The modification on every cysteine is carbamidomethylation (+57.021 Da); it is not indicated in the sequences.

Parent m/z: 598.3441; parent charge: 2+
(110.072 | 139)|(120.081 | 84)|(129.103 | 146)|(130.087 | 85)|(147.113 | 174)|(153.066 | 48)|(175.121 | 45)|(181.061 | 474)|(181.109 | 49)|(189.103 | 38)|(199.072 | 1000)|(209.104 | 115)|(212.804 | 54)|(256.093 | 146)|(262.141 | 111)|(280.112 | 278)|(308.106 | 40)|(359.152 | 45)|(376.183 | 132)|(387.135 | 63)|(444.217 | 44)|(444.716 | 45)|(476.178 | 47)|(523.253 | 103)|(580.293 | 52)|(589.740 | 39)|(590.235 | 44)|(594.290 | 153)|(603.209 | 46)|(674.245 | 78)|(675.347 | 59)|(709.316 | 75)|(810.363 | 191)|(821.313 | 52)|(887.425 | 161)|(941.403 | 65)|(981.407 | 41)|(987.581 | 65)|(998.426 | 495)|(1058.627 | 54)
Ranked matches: {"HANSAVVLSAVK": 0.80}
Neutral mass: 1194.674 Da
Fragment assignments: Imm-H = 110.07, y1-H2O = 129.10, y1-NH3 = 130.09, y1 = 147.11, a2 = 181.11, b2 = 209.10, b6 = 580.29, y10 = 987.58, y11 = 1058.63

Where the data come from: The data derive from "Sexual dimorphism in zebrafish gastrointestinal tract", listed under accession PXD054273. Source species: Danio rerio. Cleavage enzyme: trypsin. Spectra from Q Exactive HF, fragmentation method HCD.